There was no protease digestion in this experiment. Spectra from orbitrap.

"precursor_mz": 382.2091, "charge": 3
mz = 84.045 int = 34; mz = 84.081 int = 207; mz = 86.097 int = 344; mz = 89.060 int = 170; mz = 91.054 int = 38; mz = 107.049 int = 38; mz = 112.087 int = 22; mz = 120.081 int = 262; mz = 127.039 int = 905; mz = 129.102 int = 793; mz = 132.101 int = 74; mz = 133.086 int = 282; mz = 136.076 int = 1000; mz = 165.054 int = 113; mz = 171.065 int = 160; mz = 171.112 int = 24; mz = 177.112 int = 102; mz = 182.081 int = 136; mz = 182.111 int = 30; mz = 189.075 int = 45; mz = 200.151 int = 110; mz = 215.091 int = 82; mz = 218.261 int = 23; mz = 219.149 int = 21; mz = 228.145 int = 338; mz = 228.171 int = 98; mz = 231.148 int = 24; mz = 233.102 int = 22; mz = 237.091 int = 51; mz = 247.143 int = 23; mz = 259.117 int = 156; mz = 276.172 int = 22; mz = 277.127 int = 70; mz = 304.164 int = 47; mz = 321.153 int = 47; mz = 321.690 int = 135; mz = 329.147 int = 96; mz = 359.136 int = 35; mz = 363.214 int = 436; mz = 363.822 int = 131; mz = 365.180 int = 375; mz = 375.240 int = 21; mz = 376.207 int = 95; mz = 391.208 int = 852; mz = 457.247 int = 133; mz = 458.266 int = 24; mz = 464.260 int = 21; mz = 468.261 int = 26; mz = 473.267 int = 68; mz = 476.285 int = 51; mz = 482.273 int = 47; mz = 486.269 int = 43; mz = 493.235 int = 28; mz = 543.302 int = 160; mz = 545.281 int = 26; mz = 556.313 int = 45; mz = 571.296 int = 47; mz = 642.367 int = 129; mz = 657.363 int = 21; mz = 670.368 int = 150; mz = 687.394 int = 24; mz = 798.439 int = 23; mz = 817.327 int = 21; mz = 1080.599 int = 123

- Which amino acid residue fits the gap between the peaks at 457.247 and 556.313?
  A residue mass of 99.068, that of valine (V), matches the observed gap of 99.066.

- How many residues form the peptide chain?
  Its length is 9 residues.

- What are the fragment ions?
  y1 +Y 182.081, y2 +F 329.147, y3 +K 457.247, y4 +V 556.313, y5 +T 657.363, b2 +RA 228.145, b3 +Y 391.208, b8++ 482.273, b5-H2O 571.296, b6-H2O 670.368, b8-H2O++ 473.267, a2 200.151, a3 363.214, precursor-H2O+++ 376.207, int. VK 228.171, int. KF 276.172, int. VKF 375.240, int. TVKF 476.285, imm K-NH3 84.081, imm R-NH3 112.087, imm F 120.081, imm Y 136.076

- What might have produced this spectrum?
  RAYPTVKFY
Est. probability: 99%

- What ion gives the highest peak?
  m/z 136.076 is assigned as imm Y, that is, the immonium ion of tyrosine.